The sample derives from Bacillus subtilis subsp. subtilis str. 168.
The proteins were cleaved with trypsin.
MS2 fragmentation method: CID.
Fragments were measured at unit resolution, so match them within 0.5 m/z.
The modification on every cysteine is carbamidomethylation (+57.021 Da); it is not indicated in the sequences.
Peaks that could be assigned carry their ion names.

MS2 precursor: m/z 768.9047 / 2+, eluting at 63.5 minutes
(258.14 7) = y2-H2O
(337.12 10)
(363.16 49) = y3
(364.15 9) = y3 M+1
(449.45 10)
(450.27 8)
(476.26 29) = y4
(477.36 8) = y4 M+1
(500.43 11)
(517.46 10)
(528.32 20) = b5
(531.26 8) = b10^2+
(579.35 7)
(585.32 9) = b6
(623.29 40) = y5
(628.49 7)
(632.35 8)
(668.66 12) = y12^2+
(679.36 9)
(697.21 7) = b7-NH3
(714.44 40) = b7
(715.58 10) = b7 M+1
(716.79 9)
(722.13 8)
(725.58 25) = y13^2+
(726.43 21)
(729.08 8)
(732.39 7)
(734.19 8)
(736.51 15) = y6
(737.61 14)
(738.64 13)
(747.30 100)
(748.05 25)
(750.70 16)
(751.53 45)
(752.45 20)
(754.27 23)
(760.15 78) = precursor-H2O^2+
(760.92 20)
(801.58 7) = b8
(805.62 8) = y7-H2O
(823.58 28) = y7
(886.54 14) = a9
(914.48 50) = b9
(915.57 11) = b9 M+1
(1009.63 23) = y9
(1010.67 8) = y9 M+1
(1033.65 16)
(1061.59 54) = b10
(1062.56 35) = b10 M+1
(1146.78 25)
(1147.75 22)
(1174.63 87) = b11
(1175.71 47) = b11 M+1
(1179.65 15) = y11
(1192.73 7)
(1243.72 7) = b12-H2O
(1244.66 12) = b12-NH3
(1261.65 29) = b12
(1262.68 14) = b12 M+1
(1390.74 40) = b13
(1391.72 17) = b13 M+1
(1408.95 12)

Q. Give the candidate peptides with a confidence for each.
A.
1) SNRGIGESLFISEK	high

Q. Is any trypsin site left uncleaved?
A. 1 skipped, after R3.

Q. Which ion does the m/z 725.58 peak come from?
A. The identity of the m/z 725.58 peak is y13^2+: the last 13 residues (NRGIGESLFISEK), charge 2+.

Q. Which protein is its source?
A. Transcriptional regulatory protein DegU (degU, P13800), residues 182 to 195.

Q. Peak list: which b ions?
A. b5, b6, b7, b8, b9, b10, b11, b12 and b13.